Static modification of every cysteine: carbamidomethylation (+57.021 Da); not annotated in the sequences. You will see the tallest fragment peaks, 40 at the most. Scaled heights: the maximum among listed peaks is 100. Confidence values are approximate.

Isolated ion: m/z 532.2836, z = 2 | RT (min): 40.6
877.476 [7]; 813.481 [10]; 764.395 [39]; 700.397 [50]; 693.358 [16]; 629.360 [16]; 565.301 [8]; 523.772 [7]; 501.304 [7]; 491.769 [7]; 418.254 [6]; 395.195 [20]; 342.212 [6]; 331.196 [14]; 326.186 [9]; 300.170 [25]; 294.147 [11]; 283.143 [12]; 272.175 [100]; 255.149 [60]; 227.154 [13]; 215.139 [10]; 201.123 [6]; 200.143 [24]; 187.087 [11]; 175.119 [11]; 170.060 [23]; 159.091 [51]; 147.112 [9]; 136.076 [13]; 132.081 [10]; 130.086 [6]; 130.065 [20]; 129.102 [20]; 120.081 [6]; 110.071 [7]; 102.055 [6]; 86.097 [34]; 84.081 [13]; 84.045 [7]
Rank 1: WLAGAGITM(ox)K [confident]
Formula: C48H78N12O13S
Theoretical neutral mass: 1062.5532 Da
Precursor error: -0.5 ppm
Bond coverage: 7 of 9
Observed mass: 1062.553 Da
Annotated peaks: 272.175 a2, 159.091 imm(W), 700.397 y8-CH4SO, 764.395 y8, 86.097 imm(L/I), 300.170 b2, 395.195 y3, 129.102 y1-H2O, 693.358 y7, 629.360 y7-CH4SO, 331.196 y3-CH4SO, 84.081 imm(K-NH3), 294.147 y2, 813.481 y9-CH4SO, 215.139 internal IT, 147.112 y1, 565.301 y5, 877.476 y9, 501.304 y5-CH4SO, 523.772 p-NH3++, 130.086 y1-NH3

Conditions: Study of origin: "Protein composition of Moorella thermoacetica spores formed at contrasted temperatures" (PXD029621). Species sampled: Moorella thermoacetica ATCC 39073. Sample details: strain: ATCC 39073; material: spores; treatment: sporulation at 55 °C; medium: meat liver agar; extract: total spore protein extract. Peptides were generated by digestion with trypsin. The mass spectrometer used was Exactive Plus, with HCD as the fragmentation method.